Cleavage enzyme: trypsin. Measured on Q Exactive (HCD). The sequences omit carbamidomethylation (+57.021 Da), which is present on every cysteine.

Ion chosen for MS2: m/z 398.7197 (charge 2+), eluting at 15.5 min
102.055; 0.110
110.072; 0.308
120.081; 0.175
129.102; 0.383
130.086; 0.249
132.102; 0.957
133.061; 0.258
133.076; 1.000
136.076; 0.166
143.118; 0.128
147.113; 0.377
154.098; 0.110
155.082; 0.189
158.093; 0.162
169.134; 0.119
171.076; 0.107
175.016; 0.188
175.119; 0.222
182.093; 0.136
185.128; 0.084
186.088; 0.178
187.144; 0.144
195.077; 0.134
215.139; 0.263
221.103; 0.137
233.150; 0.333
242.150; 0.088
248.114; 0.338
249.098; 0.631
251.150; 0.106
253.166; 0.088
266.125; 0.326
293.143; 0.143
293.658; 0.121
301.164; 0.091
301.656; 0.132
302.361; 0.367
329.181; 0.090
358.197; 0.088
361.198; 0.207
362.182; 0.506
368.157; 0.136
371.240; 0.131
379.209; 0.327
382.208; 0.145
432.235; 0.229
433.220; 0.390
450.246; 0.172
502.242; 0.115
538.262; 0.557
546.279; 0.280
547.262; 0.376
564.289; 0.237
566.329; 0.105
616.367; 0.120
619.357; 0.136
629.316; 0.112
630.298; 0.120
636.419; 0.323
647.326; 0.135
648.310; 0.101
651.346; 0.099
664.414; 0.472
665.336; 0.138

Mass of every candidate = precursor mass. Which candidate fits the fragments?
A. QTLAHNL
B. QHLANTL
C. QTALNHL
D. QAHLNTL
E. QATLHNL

B, namely QHLANTL. Matching the b and y ions to the spectrum gives 2 for A, 7 for B, 2 for C, 5 for D and 2 for E.

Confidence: 0.99
Explained peaks: immonium H at 110.07, y1 at 132.10, internal-AN-28 at 158.09, internal-LA at 185.13, internal-AN at 186.09, y2-18 at 215.14, y2 at 233.15, b2-18 at 248.11, b2-17 at 249.10, internal-HL at 251.15, b2 at 266.13, y3-18 at 329.18, b3-18 at 361.20, b3-17 at 362.18, b3 at 379.21, b4-18 at 432.24, b4-17 at 433.22, b4 at 450.25, b5-18 at 546.28, b5-17 at 547.26, b5 at 564.29, b6-18 at 647.33, b6-17 at 648.31, y6-17 at 651.35, b6 at 665.34